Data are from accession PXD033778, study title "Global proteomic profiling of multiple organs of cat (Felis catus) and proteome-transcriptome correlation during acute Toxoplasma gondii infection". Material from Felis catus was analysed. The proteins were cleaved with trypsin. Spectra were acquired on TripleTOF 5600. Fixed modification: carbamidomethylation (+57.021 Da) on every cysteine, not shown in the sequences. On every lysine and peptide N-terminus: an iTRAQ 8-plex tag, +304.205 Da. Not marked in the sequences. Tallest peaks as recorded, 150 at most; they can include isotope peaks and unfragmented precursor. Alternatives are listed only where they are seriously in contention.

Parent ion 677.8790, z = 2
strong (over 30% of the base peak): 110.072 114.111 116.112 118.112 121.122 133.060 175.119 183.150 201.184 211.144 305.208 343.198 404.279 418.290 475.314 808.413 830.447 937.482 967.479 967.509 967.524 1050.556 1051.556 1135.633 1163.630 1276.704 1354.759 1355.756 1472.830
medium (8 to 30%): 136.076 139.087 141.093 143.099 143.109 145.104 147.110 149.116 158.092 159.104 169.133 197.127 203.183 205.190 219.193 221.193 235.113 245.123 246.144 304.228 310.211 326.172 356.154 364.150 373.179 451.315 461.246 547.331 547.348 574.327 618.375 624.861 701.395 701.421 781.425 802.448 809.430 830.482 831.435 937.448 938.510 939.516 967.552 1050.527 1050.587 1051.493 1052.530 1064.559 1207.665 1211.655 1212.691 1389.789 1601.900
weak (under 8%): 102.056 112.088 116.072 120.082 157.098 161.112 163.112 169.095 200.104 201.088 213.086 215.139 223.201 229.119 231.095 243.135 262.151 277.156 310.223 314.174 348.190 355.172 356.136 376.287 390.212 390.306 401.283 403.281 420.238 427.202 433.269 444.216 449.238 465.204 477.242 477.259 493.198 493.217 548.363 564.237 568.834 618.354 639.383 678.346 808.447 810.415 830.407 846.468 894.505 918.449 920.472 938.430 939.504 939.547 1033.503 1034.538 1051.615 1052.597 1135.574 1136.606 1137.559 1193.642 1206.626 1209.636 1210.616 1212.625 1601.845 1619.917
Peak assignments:
immonium E	102.056
immonium R-NH3	112.088
tag reporter	114.111
tag reporter	116.112
tag reporter	118.112
tag reporter	121.122
immonium Y	136.076
y1-NH3	158.092
y1	175.119
y2-NH3	245.123
y2	262.151
y3-NH3	373.179
y3	390.212
a1	390.306
b1	418.290
y4-NH3	444.216
y4	461.246
b2	547.331
y5	574.327
b3	618.375
b4	781.425
y7	808.447
b5	894.505
y8	937.482
b8-NH3	1163.630
precursor	1354.759
precursor isotope	1355.756
Potential peptides:
1) IEAYLAQSR (confidence 90%)
Modifications: only the fixed ones; Chemical formula: C53[13C]7H99N16[15N]O18; Calculated monoisotopic mass: 1353.7559 Da; Explained intensity: 30%; Bond coverage: 8 of 8; Protein's organism: Felis catus; Measured neutral mass: 1353.743 Da; Residues whose order the peaks leave open: none